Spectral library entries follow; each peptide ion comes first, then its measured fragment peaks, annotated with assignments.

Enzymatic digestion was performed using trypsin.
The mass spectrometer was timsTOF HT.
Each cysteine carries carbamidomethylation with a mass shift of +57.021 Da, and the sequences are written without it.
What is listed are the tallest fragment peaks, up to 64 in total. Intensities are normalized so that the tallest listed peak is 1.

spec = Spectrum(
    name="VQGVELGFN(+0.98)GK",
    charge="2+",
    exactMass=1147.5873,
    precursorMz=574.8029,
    mass=np.array([921.471, 523.253, 1031.525, 1049.519, 636.334, 765.386, 319.163, 525.272, 1148.591, 1148.531, 466.227, 765.367, 747.373, 457.254, 456.241, 864.443, 397.169, 285.156, 1032.509, 1046.481, 731.375, 603.320, 603.329, 718.367, 1113.569, 903.470, 637.346, 516.289, 820.455, 618.331, 229.118, 510.259, 1032.480, 571.338, 356.226, 490.255, 340.209, 919.523, 748.357, 718.347, 892.417, 922.446, 766.400]),
    h=np.array([1.00, 0.37, 0.22, 0.19, 0.19, 0.17, 0.16, 0.13, 0.12, 0.12, 0.10, 0.09, 0.09, 0.09, 0.08, 0.08, 0.08, 0.07, 0.07, 0.06, 0.05, 0.05, 0.05, 0.05, 0.05, 0.05, 0.04, 0.04, 0.04, 0.04, 0.04, 0.04, 0.04, 0.04, 0.04, 0.04, 0.03, 0.03, 0.03, 0.03, 0.03, 0.03, 0.02]),
    assignment=["y9", "y5", "y10-H2O", "y10", "y6", "y7", "y3", "y10²⁺", "prec", "", "y4", "", "y7-H2O", "", "", "y8", "", "b3", "y10-NH3", "", "", "", "", "", "", "y9-H2O", "", "", "", "", "int VE", "", "", "", "", "", "", "", "y7-NH3", "", "", "", ""]
)
How sure: probable